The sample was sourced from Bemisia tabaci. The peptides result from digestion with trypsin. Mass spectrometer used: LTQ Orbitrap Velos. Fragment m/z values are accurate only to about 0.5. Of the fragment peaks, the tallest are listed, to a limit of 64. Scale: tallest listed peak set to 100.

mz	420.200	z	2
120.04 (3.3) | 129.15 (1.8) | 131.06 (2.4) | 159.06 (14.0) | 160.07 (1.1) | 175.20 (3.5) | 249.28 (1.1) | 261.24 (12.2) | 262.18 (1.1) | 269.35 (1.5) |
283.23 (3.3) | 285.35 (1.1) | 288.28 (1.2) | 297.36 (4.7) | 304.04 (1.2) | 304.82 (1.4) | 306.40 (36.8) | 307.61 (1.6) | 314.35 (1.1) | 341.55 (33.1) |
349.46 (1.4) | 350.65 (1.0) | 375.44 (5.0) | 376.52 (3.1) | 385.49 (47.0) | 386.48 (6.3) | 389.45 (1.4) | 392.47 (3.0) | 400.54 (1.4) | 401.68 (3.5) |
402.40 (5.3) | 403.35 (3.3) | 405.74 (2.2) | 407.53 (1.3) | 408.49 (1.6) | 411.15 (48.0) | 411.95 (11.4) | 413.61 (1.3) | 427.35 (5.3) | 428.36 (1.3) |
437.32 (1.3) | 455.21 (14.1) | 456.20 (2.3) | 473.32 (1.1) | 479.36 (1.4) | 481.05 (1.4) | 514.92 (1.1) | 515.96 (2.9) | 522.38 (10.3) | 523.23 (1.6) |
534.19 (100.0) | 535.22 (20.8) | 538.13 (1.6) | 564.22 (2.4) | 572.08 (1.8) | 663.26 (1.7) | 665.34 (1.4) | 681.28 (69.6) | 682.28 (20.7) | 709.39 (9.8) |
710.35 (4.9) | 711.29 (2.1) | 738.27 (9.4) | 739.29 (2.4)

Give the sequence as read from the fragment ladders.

With m/z 420.200 and charge 2+, the precursor has a neutral mass of 838.385 Da.

The y ions, taken from the C-terminus, build up from water plus a proton (19.018):
y1 175.20: +156.18 = R
y3 385.49: +210.29 = a gap that fits L/I + P (order open)
y4 534.19: +148.70 = C(+45.99)
y5 681.28: +147.09 = F
y6 738.27: +56.99 = G
The gap from the last y ion to the whole peptide (MH+) is 101.12, which corresponds to T

Start at 1.007 (a proton) and follow the b series from the N-terminus:
b2 159.06: +158.05 = a gap that fits A + S, or G + T (order open)
b3 306.40: +147.34 = F
b4 455.21: +148.81 = C(+45.99)
The whole peptide (MH+ - H2O) lies 366.17 above the last b ion, matching a gap (residues unknown)

Putting the steps together: TGFC(+45.99)(210.29 Da)R. This is not a full sequence.

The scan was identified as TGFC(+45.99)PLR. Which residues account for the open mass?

The gap of 210.29 is PL, calculated 210.137.
Calculated mass 838.383 Da; observed 838.385 Da.

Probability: 0.99
Assigned peaks: [(175.20, "y(1)"), (385.49, "y(3)"), (534.19, "y(4)"), (681.28, "y(5)"), (341.55, "y(5)++"), (738.27, "y(6)"), (159.06, "b(2)"), (306.40, "b(3)"), (455.21, "b(4)"), (131.06, "a(2)"), (411.15, "prec-H2O++"), (120.04, "imm F"), (386.48, "y(3) isotope"), (456.20, "b(4) isotope"), (535.22, "y(4) isotope"), (682.28, "y(5) isotope"), (739.29, "y(6) isotope")]